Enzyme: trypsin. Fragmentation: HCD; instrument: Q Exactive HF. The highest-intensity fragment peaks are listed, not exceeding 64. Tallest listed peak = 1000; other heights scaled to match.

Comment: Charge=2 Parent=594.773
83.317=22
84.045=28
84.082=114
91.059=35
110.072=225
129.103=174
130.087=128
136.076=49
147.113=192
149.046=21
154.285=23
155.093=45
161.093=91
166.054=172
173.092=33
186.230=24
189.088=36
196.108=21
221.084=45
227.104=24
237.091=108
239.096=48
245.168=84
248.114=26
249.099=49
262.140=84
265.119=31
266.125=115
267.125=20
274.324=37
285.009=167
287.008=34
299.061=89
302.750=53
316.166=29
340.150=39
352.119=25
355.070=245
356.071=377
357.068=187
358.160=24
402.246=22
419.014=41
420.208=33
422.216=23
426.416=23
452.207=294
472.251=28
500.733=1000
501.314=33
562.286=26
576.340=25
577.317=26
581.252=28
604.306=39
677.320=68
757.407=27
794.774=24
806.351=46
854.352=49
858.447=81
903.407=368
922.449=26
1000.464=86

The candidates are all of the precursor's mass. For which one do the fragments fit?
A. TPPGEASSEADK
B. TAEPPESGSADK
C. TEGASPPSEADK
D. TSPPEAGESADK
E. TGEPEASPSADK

D - TSPPEAGESADK. The matched b and y ions number 2 for A, 4 for B, 2 for C, 9 for D and 3 for E.

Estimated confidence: 0.99
What each peak is: 147.11 y1, 262.14 y2, 420.21 y4, 806.35 y8, 903.41 y9, 452.21 y9++, 1000.46 y10, 500.73 y10++, 189.09 b2, 129.10 y1-H2O, 130.09 y1-NH3, 161.09 a2, 227.10 internal PE, 84.05 imm E-H2O, 84.08 imm K-NH3